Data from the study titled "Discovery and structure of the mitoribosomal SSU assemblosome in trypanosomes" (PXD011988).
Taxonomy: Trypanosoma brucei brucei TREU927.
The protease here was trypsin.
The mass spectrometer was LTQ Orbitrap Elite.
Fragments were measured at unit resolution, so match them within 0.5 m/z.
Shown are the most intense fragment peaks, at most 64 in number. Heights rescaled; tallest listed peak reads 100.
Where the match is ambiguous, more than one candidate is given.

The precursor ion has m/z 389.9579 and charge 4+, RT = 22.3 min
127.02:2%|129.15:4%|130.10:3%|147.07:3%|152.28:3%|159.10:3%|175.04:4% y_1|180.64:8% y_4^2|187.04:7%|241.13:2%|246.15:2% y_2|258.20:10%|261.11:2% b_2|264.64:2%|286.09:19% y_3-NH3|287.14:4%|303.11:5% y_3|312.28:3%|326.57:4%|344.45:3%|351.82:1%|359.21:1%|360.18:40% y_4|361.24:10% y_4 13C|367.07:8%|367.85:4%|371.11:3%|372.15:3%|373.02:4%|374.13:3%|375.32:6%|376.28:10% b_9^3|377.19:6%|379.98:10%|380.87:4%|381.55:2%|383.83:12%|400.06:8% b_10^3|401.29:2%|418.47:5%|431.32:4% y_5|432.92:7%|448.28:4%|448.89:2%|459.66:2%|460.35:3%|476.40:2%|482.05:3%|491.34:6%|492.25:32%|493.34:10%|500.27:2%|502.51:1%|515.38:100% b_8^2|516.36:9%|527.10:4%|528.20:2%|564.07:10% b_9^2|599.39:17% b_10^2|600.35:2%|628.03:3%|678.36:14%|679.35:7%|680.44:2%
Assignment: LFFHHALYPAGGAR - 99%
Formula: C75H105N21O16
Theoretical neutral mass: 1555.8048 Da
Precursor error: -1.5 ppm
Bond coverage: 7 of 13
Precursor neutral mass: 1555.802 Da